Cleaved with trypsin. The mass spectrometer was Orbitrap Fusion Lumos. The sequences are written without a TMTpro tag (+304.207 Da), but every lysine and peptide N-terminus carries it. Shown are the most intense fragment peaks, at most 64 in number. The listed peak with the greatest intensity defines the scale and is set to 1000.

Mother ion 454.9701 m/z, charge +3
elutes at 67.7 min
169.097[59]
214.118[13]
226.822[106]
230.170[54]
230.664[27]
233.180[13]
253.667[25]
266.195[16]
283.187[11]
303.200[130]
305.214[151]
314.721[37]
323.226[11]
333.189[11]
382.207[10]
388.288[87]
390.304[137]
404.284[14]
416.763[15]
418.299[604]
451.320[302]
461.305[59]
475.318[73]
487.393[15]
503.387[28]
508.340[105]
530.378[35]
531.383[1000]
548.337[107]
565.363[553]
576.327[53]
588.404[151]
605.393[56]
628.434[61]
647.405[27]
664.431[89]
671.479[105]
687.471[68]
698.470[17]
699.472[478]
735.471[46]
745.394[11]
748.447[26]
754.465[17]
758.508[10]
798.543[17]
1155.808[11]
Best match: ILPAVNK, probability 99%
Mods: only the fixed ones
Calculated mass: 1361.8892 Da
Precursor error: -0.5 ppm
Explained intensity: 75%
Cleavages seen: 6 of 6
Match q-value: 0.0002
Neutral mass: 1361.888 Da
Order not fixed by the main ion series: none
Annotation:
* 531.38 = b2
* 418.30 = b1
* 565.36 = y2
* 699.47 = b4
* 451.32 = y1
* 305.21 = intact tag
* 390.30 = a1
* 548.34 = y2-NH3
* 671.48 = a4
* 664.43 = y3
* 628.43 = b3
* 169.10 = int PA
* 735.47 = y4
* 503.39 = a2
* 647.41 = y3-NH3
* 798.54 = b5
* 416.76 = y5 2+
* 214.12 = int VN
* 283.19 = y2 2+
* 382.21 = int PAVN